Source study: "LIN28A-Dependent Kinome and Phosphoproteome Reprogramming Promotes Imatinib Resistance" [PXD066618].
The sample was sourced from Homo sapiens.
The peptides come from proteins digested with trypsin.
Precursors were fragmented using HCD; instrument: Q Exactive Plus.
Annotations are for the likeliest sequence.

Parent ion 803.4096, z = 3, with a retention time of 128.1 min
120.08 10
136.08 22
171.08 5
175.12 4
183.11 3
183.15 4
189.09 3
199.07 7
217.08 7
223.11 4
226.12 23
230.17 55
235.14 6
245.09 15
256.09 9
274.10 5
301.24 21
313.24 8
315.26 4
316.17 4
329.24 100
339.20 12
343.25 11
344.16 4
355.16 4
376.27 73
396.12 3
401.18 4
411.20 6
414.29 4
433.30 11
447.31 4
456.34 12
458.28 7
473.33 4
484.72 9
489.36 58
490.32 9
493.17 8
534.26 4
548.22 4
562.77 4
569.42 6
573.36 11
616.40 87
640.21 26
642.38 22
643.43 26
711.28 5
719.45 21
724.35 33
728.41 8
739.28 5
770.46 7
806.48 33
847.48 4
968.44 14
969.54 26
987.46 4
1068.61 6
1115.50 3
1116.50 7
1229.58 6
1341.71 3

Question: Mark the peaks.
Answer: 329.24 (b1) | 376.27 (y1) | 489.36 (y2) | 230.17 (whole tag) | 806.48 (y5) | 724.35 (b4) | 640.21 (int(PFC[Trioxidation]PM[Oxidation])) | 969.54 (y6) | 136.08 (imm Y) | 301.24 (a1) | 719.45 (y4) | 245.09 (int(PM[Oxidation])) | 968.44 (b6) | 573.36 (b3) | 120.08 (imm F) | 256.09 (int(GSE-H2O)) | 493.17 (int(PFC[Trioxidation]P)) | 199.07 (int(SE-H2O)) | 217.08 (int(SE)) | 1068.61 (y7) | 739.28 (int(PFC[Trioxidation]PM[Oxidation]V)) | 274.10 (int(GSE)) | 171.08 (int(ST-H2O)) | 344.16 (int(PM[Oxidation]V)) | 401.18 (int(PM[Oxidation]VG)) | 1341.71 (y10) | 396.12 (int(PFC[Trioxidation])) | 189.09 (int(ST))

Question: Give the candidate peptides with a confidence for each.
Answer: [TMT6plex]-VPFC[Trioxidation]PM[Oxidation]VGSEVYSTEIK[TMT6plex]
Match confidence: strong

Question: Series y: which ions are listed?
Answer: y1, y2, y4, y5, y6, y7 and y10.

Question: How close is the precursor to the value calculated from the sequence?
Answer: The mass error is +0.5 ppm, as the calculated m/z is 803.4092.

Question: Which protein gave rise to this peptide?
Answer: RuvB-like 1 (RUVBL1, Q9Y265), residues 91 to 107.

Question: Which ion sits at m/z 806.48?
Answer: m/z 806.48 is identified as y5, representing the last 5 residues (STEIK), charge 1+.